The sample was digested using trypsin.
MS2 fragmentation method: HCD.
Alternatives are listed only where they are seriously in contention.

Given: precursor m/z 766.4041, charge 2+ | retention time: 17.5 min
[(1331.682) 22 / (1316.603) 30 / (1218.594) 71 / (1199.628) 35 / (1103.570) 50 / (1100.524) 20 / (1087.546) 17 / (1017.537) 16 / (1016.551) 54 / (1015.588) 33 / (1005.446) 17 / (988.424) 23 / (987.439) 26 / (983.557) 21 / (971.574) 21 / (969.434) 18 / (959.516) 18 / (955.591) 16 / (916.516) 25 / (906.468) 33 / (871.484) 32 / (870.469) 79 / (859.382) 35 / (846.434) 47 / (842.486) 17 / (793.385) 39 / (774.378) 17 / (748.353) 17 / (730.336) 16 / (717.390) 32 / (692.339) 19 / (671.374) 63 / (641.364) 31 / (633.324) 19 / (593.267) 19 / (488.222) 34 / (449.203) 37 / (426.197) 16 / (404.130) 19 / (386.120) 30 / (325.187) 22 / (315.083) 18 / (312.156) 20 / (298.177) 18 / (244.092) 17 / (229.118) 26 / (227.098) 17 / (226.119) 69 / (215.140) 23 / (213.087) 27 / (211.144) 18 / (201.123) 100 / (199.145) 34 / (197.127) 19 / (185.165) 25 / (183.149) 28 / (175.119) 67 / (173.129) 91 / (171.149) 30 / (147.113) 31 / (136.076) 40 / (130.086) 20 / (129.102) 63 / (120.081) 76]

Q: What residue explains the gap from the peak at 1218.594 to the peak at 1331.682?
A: Taking the difference yields 113.088, in agreement with leucine or isoleucine (L/I), residue mass 113.084.

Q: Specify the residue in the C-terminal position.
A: It is arginine (R).

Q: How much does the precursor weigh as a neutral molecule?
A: 1530.794 Da, from (m/z − 1.00728) × 2.

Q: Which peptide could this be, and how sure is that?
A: SLLDSGLETAQELR
Probability correct: 99%

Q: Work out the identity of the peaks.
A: y1 (175.119); y6 (717.390); y7 (846.434); y8 (959.516); y10 (1103.570); y11 (1218.594); y12 (1331.682); b2 (201.123); a2 (173.129)